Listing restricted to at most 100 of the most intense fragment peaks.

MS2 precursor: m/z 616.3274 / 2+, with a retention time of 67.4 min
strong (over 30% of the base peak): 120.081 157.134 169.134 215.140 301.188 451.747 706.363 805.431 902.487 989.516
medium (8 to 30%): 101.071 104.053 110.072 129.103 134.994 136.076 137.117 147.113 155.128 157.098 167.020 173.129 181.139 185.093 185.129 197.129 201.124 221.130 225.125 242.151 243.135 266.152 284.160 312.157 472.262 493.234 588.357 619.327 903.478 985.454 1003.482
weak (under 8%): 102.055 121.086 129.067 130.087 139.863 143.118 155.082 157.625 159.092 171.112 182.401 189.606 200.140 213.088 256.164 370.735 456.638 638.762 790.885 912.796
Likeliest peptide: ELSPVSFQYR[+6.0201] (near certain, 99%)
Modifications: a heavy SILAC label on R10; Chemical formula: C50[13C]6H84N14O17; Monoisotopic mass: 1230.6340 Da; Mass error: +5.1 ppm; Cleavages seen: 7 of 9; Taxon: Homo sapiens; Measured neutral mass: 1230.640 Da; Order taken from the database: E1-L2, Q8-Y9
Assignments: 706.363 [y5], 215.140 [a2], 902.487 [y7], 120.081 [immonium F], 169.134 [int. PV-CO], 805.431 [y6], 989.516 [y8], 451.747 [y7²⁺], 136.076 [immonium Y], 197.129 [int. PV], 312.157 [b3-H2O], 619.327 [y4], 243.135 [b2], 185.093 [int. SP], 225.125 [b2-H2O], 266.152 [int. SPV-H2O], 472.262 [y3], 284.160 [int. SPV], 101.071 [immonium Q], 181.139 [y1], 201.124 [int. LS], 157.098 [int. SP-CO], 173.129 [int. LS-CO], 102.055 [a1], 121.086 [immonium F M+1]

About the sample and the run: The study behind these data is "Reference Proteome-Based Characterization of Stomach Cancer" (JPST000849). The sample was sourced from Homo sapiens. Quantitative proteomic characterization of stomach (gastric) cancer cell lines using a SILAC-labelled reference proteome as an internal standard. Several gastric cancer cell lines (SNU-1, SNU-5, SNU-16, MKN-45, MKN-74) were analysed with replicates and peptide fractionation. Sample conditions: strain: SNU-16; material: cells; health: stomach cancer; fraction: fraction 6. The peptides result from digestion with trypsin. Instrument: Q Exactive (fragmentation by HCD).